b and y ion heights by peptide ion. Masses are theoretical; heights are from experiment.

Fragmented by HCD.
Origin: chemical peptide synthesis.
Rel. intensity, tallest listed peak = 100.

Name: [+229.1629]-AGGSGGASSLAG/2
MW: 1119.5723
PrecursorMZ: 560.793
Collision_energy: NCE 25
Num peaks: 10
147.076 21 y_2
260.160 10 y_3
347.193 3 y_4
502.282 8 b_4
505.262 8 y_6
616.325 33 b_6
687.362 44 b_7
774.394 28 b_8
861.426 100 b_9
974.510 26 b_10

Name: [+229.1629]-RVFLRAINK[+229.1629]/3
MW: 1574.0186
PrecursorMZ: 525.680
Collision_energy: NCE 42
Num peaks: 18
193.639 4 b_1^2
243.174 3 b_2^2
302.205 4 y_3^2
316.708 4 b_3^2
376.276 78 y_1
386.271 21 b_1
415.774 6 y_5^2
451.300 28 b_5^2
472.316 6 y_6^2
490.319 100 y_2
543.361 10 b_7^2
545.850 10 y_7^2
595.385 26 y_8^2
600.382 13 b_8^2
603.403 37 y_3
632.408 8 b_3
674.440 47 y_4
745.492 11 b_4

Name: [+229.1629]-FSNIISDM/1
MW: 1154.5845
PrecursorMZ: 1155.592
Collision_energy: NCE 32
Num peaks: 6
464.271 17 b_2
578.314 98 b_3
691.398 100 b_4
804.482 66 b_5
891.514 18 b_6
1006.541 52 b_7

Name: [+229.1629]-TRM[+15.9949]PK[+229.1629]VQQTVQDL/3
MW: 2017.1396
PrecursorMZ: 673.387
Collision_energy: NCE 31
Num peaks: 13
132.102 58 y_1
244.163 25 b_2^2
247.129 100 y_2
317.681 17 b_3^2
375.187 67 y_3
544.836 8 b_5^2
594.370 17 b_6^2
658.400 42 b_7^2
722.429 25 b_8^2
772.953 75 b_9^2
822.487 83 b_10^2
886.516 50 b_11^2
944.030 25 b_12^2

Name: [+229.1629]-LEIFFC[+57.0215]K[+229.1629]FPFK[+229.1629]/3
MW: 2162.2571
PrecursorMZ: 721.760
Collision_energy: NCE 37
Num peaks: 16
343.254 58 b_1
376.276 57 y_1
472.297 59 b_2
585.381 25 b_3
620.397 100 y_3
642.881 27 y_6^2
698.907 27 b_7^2
716.415 30 y_7^2
732.449 31 b_4
767.465 32 y_4
772.441 38 b_8^2
789.949 46 y_8^2
846.491 29 y_9^2
879.518 18 b_5
894.502 18 b_10^2
911.012 24 y_10^2

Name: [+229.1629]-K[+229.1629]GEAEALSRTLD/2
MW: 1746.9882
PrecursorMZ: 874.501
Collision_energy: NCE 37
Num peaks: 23
247.129 10 y_2
348.177 4 y_3
504.278 14 y_4
522.808 100 b_6^2
579.350 56 b_7^2
587.428 61 b_1
591.310 15 y_5
622.866 38 b_8^2
644.450 13 b_2
700.917 71 b_9^2
751.441 40 b_10^2
773.492 49 b_3
775.431 72 y_7
807.983 46 b_11^2
844.529 20 b_4
904.473 9 y_8
973.572 49 b_5
975.511 39 y_9
1044.609 25 b_6
1104.553 5 y_10
1157.693 20 b_7
1161.575 36 y_11
1244.725 10 b_8

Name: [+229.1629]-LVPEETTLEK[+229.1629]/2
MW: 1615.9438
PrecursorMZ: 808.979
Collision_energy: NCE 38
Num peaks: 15
343.254 100 b_1
376.276 25 y_1
442.323 54 b_2
505.318 15 y_2
618.402 9 y_3
668.418 3 b_4
719.450 7 y_4
797.461 3 b_5
820.498 6 y_5
898.508 2 b_6
949.540 4 y_6
999.556 2 b_7
1078.583 2 y_7
1175.636 22 y_8
1274.704 3 y_9

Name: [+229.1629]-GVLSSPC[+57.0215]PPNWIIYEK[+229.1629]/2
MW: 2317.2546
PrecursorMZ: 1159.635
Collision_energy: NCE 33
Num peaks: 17
287.192 21 b_1
376.276 48 y_1
386.260 49 b_2
499.344 60 b_3
505.318 29 y_2
586.376 51 b_4
668.382 62 y_3
673.408 100 b_5
694.892 64 y_9^2
781.466 62 y_4
894.550 21 y_5
930.492 80 b_7
1080.629 25 y_6
1238.640 19 b_10
1388.778 77 y_9
1537.803 20 b_12
1645.861 22 y_11

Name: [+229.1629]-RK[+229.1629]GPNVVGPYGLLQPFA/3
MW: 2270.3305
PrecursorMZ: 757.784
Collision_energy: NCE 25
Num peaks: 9
237.123 8 y_2
334.176 81 y_3
462.235 5 y_4
605.395 1 b_7^2
763.964 2 b_10^2
792.475 4 b_11^2
849.017 15 b_12^2
905.559 25 b_13^2
969.588 100 b_14^2

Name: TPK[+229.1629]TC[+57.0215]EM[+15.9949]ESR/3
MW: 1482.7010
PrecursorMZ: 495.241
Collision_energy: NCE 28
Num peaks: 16
175.119 12 y_1
199.108 30 b_2
262.151 55 y_2
278.686 90 b_3^2
329.210 60 b_4^2
409.226 25 b_5^2
464.679 33 y_7^2
473.747 20 b_6^2
538.229 23 y_4
556.366 33 b_3
611.786 33 b_8^2
643.308 100 y_8^2
667.272 80 y_5
691.834 35 y_9^2
827.302 55 y_6
928.350 33 y_7